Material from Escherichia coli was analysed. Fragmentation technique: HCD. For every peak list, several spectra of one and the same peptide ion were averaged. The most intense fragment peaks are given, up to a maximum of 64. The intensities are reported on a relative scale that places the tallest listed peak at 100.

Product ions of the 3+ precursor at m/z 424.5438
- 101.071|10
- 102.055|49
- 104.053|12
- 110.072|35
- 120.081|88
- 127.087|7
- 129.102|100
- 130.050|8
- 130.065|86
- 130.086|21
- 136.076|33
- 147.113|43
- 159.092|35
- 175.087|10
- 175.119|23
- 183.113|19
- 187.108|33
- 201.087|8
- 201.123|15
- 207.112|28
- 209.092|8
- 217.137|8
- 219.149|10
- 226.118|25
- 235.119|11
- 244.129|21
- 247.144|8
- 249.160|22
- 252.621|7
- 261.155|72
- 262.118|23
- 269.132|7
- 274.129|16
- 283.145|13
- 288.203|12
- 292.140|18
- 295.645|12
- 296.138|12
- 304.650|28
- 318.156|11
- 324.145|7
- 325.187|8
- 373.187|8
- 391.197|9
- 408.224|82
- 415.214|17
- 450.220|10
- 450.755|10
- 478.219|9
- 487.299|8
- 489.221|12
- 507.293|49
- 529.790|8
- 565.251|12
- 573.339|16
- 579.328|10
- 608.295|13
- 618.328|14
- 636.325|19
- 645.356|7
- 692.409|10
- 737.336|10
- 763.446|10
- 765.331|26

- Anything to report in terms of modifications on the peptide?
  No, nothing to report.

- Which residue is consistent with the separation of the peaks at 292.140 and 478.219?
  The residue matching the gap of 186.079 is tryptophan (W), residue mass 186.079.

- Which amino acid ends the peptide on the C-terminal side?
  Lysine (K).

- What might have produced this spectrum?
  1. GPHWSAEVFNK (prob. 99%)

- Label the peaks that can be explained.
  y(1) +K	147.113
y(2) +N	261.155
y(3) +F	408.224
y(4) +V	507.293
y(9)^3	373.187
b(3) +GPH	292.140
b(4) +W	478.219
b(5) +S	565.251
b(7) +AE	765.331
y(1)-H2O	129.102
y(1)-NH3	130.086
y(2)-NH3	244.129
y(3)-NH3	391.197
y(5)-H2O	618.328
b(3)-H2O	274.129
a(2)	127.087
a(4)	450.220
a(7)	737.336
internal-AE	201.087
internal-VF-CO	219.149
internal-PH	235.119
internal-VF	247.144
internal-FN	262.118
internal-HW	324.145
immonium E	102.055
immonium H	110.072
immonium F	120.081
immonium W	159.092